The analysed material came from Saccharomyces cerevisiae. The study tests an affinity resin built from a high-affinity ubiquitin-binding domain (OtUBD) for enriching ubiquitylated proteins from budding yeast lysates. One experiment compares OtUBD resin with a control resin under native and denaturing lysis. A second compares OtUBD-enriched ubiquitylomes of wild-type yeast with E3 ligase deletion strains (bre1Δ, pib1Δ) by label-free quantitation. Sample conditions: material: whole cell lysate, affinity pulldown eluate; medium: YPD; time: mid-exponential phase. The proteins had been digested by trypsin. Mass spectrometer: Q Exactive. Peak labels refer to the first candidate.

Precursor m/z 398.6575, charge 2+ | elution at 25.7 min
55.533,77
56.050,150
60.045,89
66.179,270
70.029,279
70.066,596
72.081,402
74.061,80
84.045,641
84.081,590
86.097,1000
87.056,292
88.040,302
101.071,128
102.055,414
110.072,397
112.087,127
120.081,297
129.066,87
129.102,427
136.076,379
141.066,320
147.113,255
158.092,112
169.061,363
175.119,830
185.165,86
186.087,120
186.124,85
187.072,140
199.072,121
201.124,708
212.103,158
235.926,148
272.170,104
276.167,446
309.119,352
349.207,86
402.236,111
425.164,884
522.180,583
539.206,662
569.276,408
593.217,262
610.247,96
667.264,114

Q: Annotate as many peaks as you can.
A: 175.12 y1 +R, 276.17 y2 +T, 425.16 y3 +C(mmts), 539.21 y4 +N, 610.25 y5 +A, 667.26 y6 +G, 187.07 b2 +EG, 158.09 y1-NH3, 522.18 y4-NH3, 593.22 y5-NH3, 169.06 b2-H2O, 102.06 a1, 74.06 imm(T), 84.05 imm(E-H2O), 87.06 imm(N), 112.09 imm(R-NH3)

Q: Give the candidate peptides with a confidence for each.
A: {"EGANC(mmts)TR": 0.99}

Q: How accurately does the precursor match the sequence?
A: With a calculated m/z of 398.6575, the error comes to +0.1 ppm.

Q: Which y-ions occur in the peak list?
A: y1, y2, y3, y4, y5 and y6.